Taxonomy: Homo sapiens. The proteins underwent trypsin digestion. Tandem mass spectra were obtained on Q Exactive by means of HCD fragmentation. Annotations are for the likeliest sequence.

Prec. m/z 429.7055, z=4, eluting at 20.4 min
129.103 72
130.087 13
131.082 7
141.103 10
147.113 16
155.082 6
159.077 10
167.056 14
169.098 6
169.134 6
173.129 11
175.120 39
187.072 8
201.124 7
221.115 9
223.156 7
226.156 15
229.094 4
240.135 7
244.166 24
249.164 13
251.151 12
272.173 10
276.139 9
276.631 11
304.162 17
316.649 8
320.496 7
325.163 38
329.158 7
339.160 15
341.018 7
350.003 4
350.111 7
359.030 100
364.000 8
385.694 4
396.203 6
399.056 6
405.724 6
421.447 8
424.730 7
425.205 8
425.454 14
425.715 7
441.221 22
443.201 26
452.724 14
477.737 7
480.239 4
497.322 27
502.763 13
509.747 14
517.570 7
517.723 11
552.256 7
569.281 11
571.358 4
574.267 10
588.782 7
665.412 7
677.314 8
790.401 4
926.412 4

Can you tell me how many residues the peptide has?
Number of residues: 14.

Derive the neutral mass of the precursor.
(m/z − 1.00728) × 4 = 1714.793 Da.

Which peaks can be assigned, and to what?
m/z 175.120: y1
m/z 304.162: y2
m/z 441.221: y3
m/z 221.115: y3^2+
m/z 569.281: y4
m/z 926.412: y7
m/z 588.782: y9^2+
m/z 425.205: y10^3+
m/z 329.158: b3
m/z 443.201: b4
m/z 677.314: b6
m/z 339.160: b6^2+
m/z 790.401: b7
m/z 452.724: b8^2+
m/z 509.747: b9^2+
m/z 574.267: b10^2+
m/z 552.256: y4-17
m/z 276.139: y4-18^2+
m/z 276.631: y4-17^2+
m/z 425.454: parent-17^4+

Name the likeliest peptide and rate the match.
GRDNPHINNEQHER
Probability: 99%
Other contenders: -